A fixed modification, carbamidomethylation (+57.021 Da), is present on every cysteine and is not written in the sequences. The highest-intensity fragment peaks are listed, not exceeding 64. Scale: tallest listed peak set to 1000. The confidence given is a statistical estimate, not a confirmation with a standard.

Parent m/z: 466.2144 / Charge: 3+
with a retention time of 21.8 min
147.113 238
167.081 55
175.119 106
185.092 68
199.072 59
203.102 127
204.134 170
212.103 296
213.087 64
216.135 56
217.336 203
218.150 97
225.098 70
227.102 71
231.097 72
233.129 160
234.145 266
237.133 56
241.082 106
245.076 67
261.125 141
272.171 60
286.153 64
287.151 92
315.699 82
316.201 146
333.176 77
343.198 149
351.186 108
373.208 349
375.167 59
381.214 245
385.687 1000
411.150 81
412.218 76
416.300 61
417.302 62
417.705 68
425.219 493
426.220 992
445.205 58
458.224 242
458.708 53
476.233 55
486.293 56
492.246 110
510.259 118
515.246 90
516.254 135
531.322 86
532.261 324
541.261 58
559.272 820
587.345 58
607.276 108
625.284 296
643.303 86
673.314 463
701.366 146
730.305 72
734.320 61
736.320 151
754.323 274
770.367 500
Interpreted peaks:
y1 147.113
y2-18 216.135
y2 234.145
b3 343.198
y3 381.214
b4 458.224
y4-18 492.246
y4 510.259
b5 515.246
y5-18 607.276
y5 625.284
b6 643.303
y6-18 736.320
y6 754.323
Best hit: KVDDGQEDEFSK [very high]
Formula: C58H89N15O25
Explained intensity: 22%
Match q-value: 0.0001

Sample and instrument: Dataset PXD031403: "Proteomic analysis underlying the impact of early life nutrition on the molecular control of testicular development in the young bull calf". Source species: Bos taurus. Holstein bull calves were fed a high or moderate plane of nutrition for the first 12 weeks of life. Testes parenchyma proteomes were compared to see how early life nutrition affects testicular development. Conditions of this sample: material: testes parenchyma. Digestion of the proteins employed trypsin. Acquisition details: instrument Q Exactive, fragmentation HCD.